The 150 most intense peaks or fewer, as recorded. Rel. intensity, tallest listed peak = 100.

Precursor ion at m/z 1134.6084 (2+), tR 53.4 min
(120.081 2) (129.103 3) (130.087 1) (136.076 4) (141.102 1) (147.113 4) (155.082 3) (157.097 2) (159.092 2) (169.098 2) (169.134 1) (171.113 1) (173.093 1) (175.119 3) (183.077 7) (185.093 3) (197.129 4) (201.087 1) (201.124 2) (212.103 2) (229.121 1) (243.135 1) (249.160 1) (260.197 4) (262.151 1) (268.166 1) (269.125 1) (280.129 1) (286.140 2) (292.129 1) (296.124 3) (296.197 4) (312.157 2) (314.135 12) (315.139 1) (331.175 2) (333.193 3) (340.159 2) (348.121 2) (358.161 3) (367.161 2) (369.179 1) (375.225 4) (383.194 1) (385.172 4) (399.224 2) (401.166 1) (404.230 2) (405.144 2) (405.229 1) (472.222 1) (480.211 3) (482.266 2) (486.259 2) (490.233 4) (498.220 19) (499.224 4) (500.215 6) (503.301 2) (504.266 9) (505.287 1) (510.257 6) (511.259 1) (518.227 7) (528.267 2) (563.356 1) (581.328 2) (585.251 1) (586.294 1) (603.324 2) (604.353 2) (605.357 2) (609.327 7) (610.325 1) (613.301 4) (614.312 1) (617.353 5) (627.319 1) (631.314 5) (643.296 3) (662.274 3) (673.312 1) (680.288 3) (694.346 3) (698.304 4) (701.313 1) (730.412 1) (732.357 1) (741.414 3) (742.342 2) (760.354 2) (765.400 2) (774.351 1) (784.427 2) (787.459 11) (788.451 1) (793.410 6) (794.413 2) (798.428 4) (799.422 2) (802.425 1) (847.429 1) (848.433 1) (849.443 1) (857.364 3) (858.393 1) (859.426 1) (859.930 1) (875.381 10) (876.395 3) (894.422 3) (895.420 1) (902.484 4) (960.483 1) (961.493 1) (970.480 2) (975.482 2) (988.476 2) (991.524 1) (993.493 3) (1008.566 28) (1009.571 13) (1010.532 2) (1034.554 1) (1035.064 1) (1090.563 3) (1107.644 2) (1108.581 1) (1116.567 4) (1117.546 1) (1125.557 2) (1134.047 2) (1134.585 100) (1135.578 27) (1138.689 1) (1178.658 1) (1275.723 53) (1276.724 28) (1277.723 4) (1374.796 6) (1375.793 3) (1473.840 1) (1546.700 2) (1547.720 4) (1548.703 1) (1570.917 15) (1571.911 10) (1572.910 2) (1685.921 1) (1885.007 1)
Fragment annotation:
mz,ion
175.12,y1+ +R
741.41,y7+
798.43,y8+ +G
1008.57,y10+ +PI
1107.64,y11+ +V
1275.72,y13+ +PA
1374.80,y14+ +V
1570.92,y16+ +PV
201.09,b2+ +[Acetyl]-AS
385.17,b4+ +PS
698.30,b7+ +PTD
894.42,b9+ +PV
993.49,b10+ +V
627.32,y6-NH3+
581.33,y12-NH3++
183.08,b2-H2O+
280.13,b3-H2O+
367.16,b4-H2O+
680.29,b7-H2O+
975.48,b10-H2O+
173.09,a2+
268.17,internal VPA
286.14,internal SPT
296.12,internal PTD-H2O
296.20,internal PVV
312.16,internal DPV
314.14,internal PTD
369.18,internal SPSP
383.19,internal PSPT
401.17,internal SPTD
498.22,internal PSPTD
510.26,internal PTDPV
563.36,internal PVVPAV
609.33,internal PTDPVV
120.08,immonium F
315.14,internal PTD isotope
499.22,internal PSPTD isotope
511.26,internal PTDPV isotope
610.33,internal PTDPVV isotope
895.42,b9+ isotope
1009.57,y10+ isotope
1276.72,y13+ isotope
1277.72,y13+ 2nd isotope
1375.79,y14+ isotope
1571.91,y16+ isotope
1572.91,y16+ 2nd isotope
Best hit: [Acetyl]-ASPSPTDPVVPAVPIGPPPAGFR
Confidence in the match: 85%
Molecular formula: C105H162N26O30 | Precursor error: +3.2 ppm | Bond coverage: 10 of 22 | Source protein: Pyruvate carboxylase, mitochondrial (PC, P11498) | Position in protein: 520-542 | Order not shown by the fragments: A1-S2, P3-S4, P5-D7, P8-V9, P11-A12, P14-I15, P17-F22

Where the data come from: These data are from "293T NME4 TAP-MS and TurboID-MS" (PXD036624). The specimen is from Homo sapiens. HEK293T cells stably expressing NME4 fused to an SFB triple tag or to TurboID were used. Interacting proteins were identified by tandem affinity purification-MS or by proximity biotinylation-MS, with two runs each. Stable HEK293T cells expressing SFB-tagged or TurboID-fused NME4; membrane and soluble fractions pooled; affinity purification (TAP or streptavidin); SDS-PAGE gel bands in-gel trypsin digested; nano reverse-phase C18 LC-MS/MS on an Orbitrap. Sample details: strain: HEK293T; material: cells; treatment: bait: NME4. Cleaved with trypsin. Acquired on Q Exactive HF with HCD.